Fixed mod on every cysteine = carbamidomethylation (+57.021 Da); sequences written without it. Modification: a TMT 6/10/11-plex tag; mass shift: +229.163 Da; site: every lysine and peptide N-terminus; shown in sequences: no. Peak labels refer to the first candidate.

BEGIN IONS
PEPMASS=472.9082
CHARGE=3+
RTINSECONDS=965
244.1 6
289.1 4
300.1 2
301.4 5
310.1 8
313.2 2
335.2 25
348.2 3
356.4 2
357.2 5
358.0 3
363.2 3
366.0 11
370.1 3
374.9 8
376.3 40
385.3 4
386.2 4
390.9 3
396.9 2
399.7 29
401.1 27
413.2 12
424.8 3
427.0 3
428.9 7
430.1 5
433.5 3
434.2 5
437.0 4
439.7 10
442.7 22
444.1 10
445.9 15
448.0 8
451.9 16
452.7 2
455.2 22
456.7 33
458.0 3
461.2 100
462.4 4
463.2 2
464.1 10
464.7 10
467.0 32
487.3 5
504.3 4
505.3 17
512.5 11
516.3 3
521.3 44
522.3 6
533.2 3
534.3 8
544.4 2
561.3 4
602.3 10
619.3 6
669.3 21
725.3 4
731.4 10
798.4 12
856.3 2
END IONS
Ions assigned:
376.3 y1 +K
505.3 y2 +E
619.3 y3 +N
310.1 y3++
374.9 y4++ +E
669.3 b3 +EYM[+15.9949]
798.4 b4 +E
399.7 b4++
456.7 b5++ +N
521.3 b6++ +E
487.3 y2-H2O
602.3 y3-NH3
731.4 y4-NH3
504.3 b2-H2O
512.5 b6-H2O++
467.0 precursor-H2O+++
Best hit: EYM[+15.9949]ENEK
Estimated confidence: 99%
Runners-up: -
Molecular formula: C55[13C]8H99N11[15N]2O21S
Theoretical neutral mass: 1415.7008 Da
Share of listed intensity explained: 41%
Cleavages seen: 4 of 6
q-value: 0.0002
Protein: A-kinase anchor protein 9 (AKAP9, Q99996)
Protein positions: 1133-1139
Taxon: Homo sapiens
Residues the ladder does not order: E1-M3

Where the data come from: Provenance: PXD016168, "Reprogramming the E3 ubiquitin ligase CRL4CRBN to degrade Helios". Species of origin: Homo sapiens. The sample: run type: fraction series; strain: Jurkat; material: cells; health: T-cell acute lymphoblastic leukemia cell line; time: 4 hours; tmt channels: vehicle (DMSO) x3, ALV1 1 µM, ALV2 1 µM; fraction: 4. Digestion: trypsin. MS2 spectra: CID, acquired on Orbitrap Fusion Lumos. Low-resolution MS/MS; allow 0.5 m/z on fragment masses.